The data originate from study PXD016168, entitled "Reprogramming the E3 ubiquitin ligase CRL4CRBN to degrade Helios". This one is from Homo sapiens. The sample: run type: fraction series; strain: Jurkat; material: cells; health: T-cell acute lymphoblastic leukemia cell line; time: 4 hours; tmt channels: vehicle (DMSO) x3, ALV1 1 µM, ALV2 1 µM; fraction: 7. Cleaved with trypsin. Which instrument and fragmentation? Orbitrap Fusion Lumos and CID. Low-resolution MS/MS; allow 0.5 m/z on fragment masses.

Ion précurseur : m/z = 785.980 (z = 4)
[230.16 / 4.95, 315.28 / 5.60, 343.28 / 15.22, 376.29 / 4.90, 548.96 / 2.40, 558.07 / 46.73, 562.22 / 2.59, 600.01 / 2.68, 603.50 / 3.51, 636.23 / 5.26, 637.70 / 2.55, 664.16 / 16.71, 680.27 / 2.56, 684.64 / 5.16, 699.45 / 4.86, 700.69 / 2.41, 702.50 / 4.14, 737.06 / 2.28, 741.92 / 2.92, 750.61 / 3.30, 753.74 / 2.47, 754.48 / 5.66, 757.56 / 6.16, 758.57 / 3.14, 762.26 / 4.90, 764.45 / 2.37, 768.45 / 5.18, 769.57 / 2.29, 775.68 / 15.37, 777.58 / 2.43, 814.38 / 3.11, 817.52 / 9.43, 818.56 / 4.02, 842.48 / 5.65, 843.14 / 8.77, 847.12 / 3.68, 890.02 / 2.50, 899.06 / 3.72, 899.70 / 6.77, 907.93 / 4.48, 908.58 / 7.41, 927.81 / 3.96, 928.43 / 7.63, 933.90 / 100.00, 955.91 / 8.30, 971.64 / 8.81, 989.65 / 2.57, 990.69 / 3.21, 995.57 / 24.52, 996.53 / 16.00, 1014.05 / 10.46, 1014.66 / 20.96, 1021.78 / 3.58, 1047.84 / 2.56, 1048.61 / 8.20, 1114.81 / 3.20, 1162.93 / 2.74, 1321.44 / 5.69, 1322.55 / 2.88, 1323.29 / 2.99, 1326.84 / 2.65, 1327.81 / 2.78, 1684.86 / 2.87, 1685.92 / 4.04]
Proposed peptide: [TMT6plex]-IPYVDTQGQLIK[TMT6plex]PDK[TMT6plex]PNGIK[TMT6plex], very high
Matched intensity: 53%; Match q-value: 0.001; Organism: Homo sapiens; Order not shown by the fragments: P2-Y3, T6-Q7, G8-Q9, L10-D14, P16-I19
Assignments: a1 (315.28) | b1 (343.28) | y1 (376.29) | y6^2 (558.07) | b3 (603.50) | y8^2 or b10-H2O^2 (664.16) | b4 (702.50) | y5 (757.56) | y5 iso1 (758.57) | y15^3 (775.68) | b5 (817.52) | b5 iso1 (818.56) | y19^3 (933.90) | y11^2 (955.91) | b14^2 (1014.05) | y13^2 (1048.61) | y6 (1114.81) | y15^2 (1162.93)